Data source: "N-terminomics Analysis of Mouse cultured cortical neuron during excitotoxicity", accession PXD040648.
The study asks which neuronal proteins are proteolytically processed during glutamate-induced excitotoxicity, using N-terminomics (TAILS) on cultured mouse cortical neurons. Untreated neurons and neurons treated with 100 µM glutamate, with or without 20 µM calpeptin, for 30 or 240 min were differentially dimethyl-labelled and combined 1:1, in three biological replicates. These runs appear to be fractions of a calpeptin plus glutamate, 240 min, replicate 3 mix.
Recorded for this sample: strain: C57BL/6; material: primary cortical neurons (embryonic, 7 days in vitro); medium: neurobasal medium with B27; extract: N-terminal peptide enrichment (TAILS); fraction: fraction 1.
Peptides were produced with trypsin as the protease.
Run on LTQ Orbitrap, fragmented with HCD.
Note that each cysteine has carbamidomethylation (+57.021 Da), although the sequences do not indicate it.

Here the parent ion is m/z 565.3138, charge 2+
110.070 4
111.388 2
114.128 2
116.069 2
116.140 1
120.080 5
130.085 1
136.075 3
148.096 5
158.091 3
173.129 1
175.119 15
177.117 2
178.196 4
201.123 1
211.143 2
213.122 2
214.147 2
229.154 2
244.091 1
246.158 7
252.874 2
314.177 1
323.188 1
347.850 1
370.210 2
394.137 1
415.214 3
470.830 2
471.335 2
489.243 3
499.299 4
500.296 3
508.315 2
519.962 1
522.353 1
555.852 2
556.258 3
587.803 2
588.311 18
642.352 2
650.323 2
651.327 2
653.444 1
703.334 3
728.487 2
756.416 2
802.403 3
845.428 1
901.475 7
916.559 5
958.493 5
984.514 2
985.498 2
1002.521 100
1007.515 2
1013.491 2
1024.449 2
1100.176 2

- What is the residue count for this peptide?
  A total of 10 residues.

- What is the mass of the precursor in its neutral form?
  With 1.00728 as the proton mass, (m/z − 1.00728) × 2 = 1128.613 Da.

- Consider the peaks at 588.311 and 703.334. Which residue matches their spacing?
  Gap of 115.023 observed, consistent with residue mass 115.027 for aspartate (D).

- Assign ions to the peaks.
  y1 +R 175.119; y2 +A 246.158; y4 +NE 489.243; y5 +V 588.311; y6 +D 703.334; y7 +V 802.403; y8 +V 901.475; y9 +T 1002.521; b2 +[+28.0313]-VT 229.154; y1-NH3 158.091; y9-H2O 984.514; y9-NH3 985.498; b2-H2O 211.143; internal TV-CO 173.129; internal TV 201.123; internal NE 244.091

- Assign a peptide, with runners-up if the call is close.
  [+28.0313]-VTVVDVNEAR
Estimated probability: 0.90
Not ruled out: none in contention

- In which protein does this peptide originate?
  UDP-glucose 6-dehydrogenase (Ugdh, O70475), residues 32 to 41.

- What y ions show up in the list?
  y1, y2, y4, y5, y6, y7, y8 and y9.

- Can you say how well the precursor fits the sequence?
  -0.7 ppm, based on a calculated m/z of 565.3142.

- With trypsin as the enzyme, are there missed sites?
  It has none.